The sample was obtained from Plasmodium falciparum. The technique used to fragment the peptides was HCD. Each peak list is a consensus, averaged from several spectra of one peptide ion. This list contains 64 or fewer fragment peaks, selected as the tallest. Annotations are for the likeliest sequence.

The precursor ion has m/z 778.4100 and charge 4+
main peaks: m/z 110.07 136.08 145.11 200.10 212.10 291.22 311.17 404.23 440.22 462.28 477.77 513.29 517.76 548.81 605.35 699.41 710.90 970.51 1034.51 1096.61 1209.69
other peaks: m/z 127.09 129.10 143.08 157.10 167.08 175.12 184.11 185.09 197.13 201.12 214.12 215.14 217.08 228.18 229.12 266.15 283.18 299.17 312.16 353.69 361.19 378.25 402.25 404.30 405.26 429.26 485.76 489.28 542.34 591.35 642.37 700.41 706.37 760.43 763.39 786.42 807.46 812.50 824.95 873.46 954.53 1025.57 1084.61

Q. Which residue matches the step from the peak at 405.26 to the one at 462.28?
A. A residue mass of 57.02, that of glycine (G), matches the observed gap of 57.02.

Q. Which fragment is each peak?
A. H immonium at 110.07, int AA at 143.08, whole tag at 145.11, int PS-CO at 157.10, int PS-H2O at 167.08, int PN-CO at 184.11, int PS at 185.09, int VP at 197.13, int VE-CO at 201.12, int PN at 212.10, int NV at 214.12, int LT at 215.14, int TD at 217.08, int VE at 229.12, y1 at 291.22, int NAL at 299.17, int PNV at 311.17, int DVP at 312.16, y5^2 at 353.69, b6^2 at 404.23, y2 at 405.26, b3 at 429.26, int PNVE at 440.22, y3 at 462.28, b7^2 at 477.77, y9-CH4SO^2 at 485.76, b8^2 at 513.29, y9^2 at 517.76, b4 at 542.34, b9^2 at 548.81, b10^2 at 605.35, y5-CH4SO at 642.37, y5 at 706.37, b12^2 at 710.90, b13^2 at 760.43, y6 at 763.39, y7-CH4SO at 786.42, b6 at 807.46, b14^2 at 824.95, y8-CH4SO at 873.46, b7 at 954.53, y9-CH4SO at 970.51, b8 at 1025.57, y9 at 1034.51, b9 at 1096.61, b10 at 1209.69

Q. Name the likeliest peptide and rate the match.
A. [+144.1021]-VNALQHFAALPNVELTDVPSSGPM[+15.9949]GNK[+144.1021] (confident)

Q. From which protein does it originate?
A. Glideosome-associated protein 50 (GAP50, Q8I2X3), residues 338 to 364.